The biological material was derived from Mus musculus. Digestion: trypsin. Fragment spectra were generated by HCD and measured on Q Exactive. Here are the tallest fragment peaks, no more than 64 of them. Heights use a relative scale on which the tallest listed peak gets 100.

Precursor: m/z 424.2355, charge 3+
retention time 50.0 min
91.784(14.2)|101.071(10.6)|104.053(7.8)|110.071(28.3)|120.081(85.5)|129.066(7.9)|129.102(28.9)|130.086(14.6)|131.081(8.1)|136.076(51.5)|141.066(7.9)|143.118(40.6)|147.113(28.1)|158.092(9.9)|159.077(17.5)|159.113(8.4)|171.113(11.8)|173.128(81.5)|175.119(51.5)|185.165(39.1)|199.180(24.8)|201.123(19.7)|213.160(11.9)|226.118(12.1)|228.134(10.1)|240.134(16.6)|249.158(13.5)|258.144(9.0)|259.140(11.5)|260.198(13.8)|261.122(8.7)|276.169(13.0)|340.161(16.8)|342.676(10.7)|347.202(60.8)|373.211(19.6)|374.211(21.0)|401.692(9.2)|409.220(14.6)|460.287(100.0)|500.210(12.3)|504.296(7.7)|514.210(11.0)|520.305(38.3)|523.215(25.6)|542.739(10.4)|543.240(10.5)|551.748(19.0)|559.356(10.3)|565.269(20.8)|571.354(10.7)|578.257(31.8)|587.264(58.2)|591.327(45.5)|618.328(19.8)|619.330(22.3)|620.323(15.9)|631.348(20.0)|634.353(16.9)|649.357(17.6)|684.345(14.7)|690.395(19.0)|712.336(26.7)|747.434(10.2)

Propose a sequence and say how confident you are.
TTHPQFVIATR
Conf.: 99%

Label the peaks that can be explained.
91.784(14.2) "none"|101.071(10.6) "Q immonium"|104.053(7.8) "none"|110.071(28.3) "H immonium"|120.081(85.5) "F immonium"|129.066(7.9) "none"|129.102(28.9) "none"|130.086(14.6) "none"|131.081(8.1) "none"|136.076(51.5) "none"|141.066(7.9) "none"|143.118(40.6) "none"|147.113(28.1) "none"|158.092(9.9) "y1-NH3"|159.077(17.5) "none"|159.113(8.4) "none"|171.113(11.8) "none"|173.128(81.5) "none"|175.119(51.5) "y1"|185.165(39.1) "none"|199.180(24.8) "none"|201.123(19.7) "none"|213.160(11.9) "none"|226.118(12.1) "none"|228.134(10.1) "none"|240.134(16.6) "none"|249.158(13.5) "none"|258.144(9.0) "none"|259.140(11.5) "y2-NH3"|260.198(13.8) "none"|261.122(8.7) "none"|276.169(13.0) "y2"|340.161(16.8) "b3"|342.676(10.7) "none"|347.202(60.8) "y3"|373.211(19.6) "none"|374.211(21.0) "none"|401.692(9.2) "none"|409.220(14.6) "none"|460.287(100.0) "y4"|500.210(12.3) "none"|504.296(7.7) "none"|514.210(11.0) "none"|520.305(38.3) "none"|523.215(25.6) "none"|542.739(10.4) "none"|543.240(10.5) "none"|551.748(19.0) "none"|559.356(10.3) "y5"|565.269(20.8) "b5"|571.354(10.7) "none"|578.257(31.8) "none"|587.264(58.2) "none"|591.327(45.5) "none"|618.328(19.8) "none"|619.330(22.3) "none"|620.323(15.9) "none"|631.348(20.0) "none"|634.353(16.9) "none"|649.357(17.6) "none"|684.345(14.7) "a6"|690.395(19.0) "none"|712.336(26.7) "b6"|747.434(10.2) "none"

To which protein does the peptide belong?
5,6-dihydroxyindole-2-carboxylic acid oxidase (Tyrp1, P07147), residues 154 to 164.